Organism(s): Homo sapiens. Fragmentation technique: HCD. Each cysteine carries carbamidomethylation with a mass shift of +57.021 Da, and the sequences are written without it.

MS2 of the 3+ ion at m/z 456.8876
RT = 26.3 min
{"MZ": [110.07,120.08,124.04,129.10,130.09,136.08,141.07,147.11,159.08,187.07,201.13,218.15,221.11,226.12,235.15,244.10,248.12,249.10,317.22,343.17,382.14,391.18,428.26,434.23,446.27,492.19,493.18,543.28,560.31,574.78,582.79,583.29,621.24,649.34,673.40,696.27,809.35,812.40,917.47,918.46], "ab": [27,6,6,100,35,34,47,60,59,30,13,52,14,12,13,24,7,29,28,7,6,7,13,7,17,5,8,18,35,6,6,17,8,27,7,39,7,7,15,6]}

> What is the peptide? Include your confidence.
GEQHEDLNEVAK
Match probability: 0.99

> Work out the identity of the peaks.
mz,ion
147.11,y1
218.15,y2
317.22,y3
446.27,y4
560.31,y5
673.40,y6
917.47,y8
187.07,b2
696.27,b6
809.35,b7
129.10,y1-18
130.09,y1-17
201.13,y2-17
428.26,y4-18
543.28,y5-17
582.79,y10-18(2+)
583.29,y10-17(2+)
159.08,a2
244.10,int(NE)
343.17,int(DLN)
382.14,int(HED)
110.07,H immonium

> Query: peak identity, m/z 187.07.
The peak at m/z 187.07 comes from b2, that is, the first 2 residues (GE), charge 1+.

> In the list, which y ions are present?
y1, y2, y3, y4, y5, y6 and y8.

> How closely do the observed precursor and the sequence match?
The calculated value is m/z 456.8845, and the resulting error is +6.7 ppm.